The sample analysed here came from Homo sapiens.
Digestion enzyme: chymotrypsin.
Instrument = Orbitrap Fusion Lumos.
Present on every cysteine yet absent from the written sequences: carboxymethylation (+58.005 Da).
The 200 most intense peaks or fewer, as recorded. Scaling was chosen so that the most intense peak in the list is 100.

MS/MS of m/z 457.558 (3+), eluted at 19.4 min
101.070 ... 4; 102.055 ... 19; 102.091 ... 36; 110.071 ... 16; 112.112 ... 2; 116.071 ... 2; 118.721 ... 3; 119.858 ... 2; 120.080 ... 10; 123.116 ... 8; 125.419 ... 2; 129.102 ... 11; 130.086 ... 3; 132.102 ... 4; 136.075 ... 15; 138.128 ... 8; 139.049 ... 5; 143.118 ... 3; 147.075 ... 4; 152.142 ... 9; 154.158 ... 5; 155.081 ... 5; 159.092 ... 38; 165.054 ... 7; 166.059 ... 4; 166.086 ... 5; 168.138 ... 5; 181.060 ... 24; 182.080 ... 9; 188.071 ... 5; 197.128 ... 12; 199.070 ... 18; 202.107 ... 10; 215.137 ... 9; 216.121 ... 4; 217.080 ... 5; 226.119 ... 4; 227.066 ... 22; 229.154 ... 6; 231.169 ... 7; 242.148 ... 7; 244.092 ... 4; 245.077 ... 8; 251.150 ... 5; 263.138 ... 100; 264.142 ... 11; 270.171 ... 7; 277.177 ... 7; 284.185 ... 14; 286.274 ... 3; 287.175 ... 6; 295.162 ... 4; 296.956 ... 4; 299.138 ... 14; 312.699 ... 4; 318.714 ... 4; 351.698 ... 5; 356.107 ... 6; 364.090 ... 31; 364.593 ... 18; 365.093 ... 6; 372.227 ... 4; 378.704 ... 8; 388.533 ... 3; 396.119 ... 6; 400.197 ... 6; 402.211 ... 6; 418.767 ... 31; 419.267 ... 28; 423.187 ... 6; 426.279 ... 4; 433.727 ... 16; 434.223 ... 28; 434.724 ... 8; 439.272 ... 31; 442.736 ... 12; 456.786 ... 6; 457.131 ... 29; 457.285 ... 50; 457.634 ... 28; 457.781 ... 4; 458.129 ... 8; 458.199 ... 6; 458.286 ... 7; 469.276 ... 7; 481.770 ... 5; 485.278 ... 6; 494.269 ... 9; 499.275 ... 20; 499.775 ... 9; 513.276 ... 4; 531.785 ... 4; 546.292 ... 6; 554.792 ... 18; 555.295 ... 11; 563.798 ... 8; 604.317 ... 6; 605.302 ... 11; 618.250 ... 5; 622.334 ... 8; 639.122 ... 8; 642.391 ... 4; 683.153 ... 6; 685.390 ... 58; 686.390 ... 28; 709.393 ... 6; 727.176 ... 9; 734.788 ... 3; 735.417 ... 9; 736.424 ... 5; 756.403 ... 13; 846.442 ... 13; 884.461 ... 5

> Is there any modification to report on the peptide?
No.

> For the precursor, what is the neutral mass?
1369.652 Da, from (m/z − 1.00728) × 3.

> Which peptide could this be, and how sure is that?
EDELQDKIHPF (0.99)

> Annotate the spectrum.
166.086 [y1], 263.138 [y2], 400.197 [y3], 513.276 [y4], 756.403 [y6], 378.704 [y6++], 884.461 [y7], 442.736 [y7++], 499.275 [y8++], 563.798 [y9++], 245.077 [b2], 433.727 [y7-H2O++], 434.223 [y7-NH3++], 554.792 [y9-H2O++], 227.066 [b2-H2O], 356.107 [b3-H2O], 102.055 [a1], 217.080 [a2], 494.269 [internal DKIH], 101.070 [imm. Q], 110.071 [imm. H], 120.080 [imm. F], 264.142 [y2 isotope], 434.724 [y7-NH3++ isotope], 499.775 [y8++ isotope], 555.295 [y9-H2O++ isotope]

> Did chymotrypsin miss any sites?
1, namely after L4.